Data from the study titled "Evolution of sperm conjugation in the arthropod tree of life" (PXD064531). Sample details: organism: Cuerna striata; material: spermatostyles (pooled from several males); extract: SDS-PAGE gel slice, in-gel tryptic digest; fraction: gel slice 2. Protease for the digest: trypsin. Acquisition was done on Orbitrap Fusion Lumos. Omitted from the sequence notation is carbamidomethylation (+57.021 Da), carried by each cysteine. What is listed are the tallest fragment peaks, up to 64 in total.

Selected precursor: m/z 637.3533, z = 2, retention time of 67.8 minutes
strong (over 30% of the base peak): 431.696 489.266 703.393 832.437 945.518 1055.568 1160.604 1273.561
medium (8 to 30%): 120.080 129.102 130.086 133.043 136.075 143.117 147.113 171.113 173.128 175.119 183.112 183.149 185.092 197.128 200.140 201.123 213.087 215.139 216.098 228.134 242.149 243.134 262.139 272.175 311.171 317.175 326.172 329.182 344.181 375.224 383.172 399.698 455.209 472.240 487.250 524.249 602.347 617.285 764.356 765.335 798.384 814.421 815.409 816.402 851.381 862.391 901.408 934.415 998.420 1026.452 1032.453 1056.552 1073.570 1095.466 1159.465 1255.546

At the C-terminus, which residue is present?
Residue: lysine (K).

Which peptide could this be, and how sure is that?
LSQLETINLDK [0.99]

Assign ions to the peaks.
147.113: y1 | 262.139: y2 | 375.224: y3 | 489.266: y4 | 602.347: y5 | 703.393: y6 | 832.437: y7 | 945.518: y8 | 1073.570: y9 | 1160.604: y10 | 201.123: b2 | 329.182: b3 | 129.102: y1-18 | 130.086: y1-17 | 472.240: y4-17 | 814.421: y7-18 | 815.409: y7-17 | 1055.568: y9-18 | 1056.552: y9-17 | 183.112: b2-18 | 311.171: b3-18 | 173.128: a2 | 197.128: int(TI-18) | 200.140: int(IN-28) | 215.139: int(TI) | 216.098: int(SQ) | 228.134: int(IN) | 242.149: int(QL) | 243.134: int(LE) | 326.172: int(LET-18) | 344.181: int(LET)

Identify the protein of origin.
Vacuolar protein sorting-associated protein 35 (g.27832, A0A1B6G8I6, Cuerna arida), residues 225 to 235.

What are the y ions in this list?
y1, y2, y3, y4, y5, y6, y7, y8, y9 and y10.

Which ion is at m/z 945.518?
Peak m/z 945.518 -> y8: the last 8 residues (LETINLDK), charge 1+.